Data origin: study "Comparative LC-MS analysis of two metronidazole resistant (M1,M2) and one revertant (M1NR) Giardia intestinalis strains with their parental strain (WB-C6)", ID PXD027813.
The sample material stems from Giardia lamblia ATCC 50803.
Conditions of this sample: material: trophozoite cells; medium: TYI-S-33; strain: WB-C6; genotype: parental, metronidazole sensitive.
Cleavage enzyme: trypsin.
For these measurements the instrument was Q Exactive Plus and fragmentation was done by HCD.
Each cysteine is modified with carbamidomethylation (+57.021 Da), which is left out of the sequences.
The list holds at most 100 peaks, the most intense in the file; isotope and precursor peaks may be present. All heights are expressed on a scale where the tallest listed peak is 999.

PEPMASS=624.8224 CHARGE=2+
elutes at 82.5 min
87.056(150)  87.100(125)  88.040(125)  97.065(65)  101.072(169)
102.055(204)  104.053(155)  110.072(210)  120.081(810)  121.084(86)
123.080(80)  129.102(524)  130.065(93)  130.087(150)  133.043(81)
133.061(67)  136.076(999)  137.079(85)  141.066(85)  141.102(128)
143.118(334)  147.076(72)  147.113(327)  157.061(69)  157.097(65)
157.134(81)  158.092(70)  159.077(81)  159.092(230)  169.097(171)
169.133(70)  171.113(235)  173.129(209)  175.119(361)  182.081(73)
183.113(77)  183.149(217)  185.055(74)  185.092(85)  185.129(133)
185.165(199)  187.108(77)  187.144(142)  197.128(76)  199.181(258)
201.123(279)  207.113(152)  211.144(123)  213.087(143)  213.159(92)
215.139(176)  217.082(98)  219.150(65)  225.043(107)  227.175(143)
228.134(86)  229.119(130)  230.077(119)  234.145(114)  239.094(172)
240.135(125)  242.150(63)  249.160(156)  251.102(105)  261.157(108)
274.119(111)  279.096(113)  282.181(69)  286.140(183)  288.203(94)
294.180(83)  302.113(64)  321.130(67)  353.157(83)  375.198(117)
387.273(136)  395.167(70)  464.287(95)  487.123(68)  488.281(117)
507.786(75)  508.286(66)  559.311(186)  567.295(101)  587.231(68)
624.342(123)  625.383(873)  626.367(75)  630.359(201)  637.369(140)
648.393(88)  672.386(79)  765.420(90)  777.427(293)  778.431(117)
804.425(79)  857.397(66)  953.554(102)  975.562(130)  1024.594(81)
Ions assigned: 147.113 y1 +K, 261.157 y2 +N, 375.198 y3 +N, 488.281 y4 +L, 630.359 y6 +AA, 777.427 y7 +F, 171.113 b2 +VA, 286.140 b3 +D, 129.102 y1-H2O, 130.087 y1-NH3, 143.118 a2, 87.056 N immonium, 88.040 D immonium, 120.081 F immonium, 159.092 W immonium, 121.084 F immonium 13C, 778.431 y7 13C
Call: VADWFAALNNK (confident)
Mods: none
Molecular formula: C58H85N15O16
Theoretical neutral mass: 1247.6299 Da
Share of listed intensity explained: 27%
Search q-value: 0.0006
Protein's organism: Giardia intestinalis
Precursor neutral mass: 1247.630 Da
Residues whose order the peaks leave open: V1-A2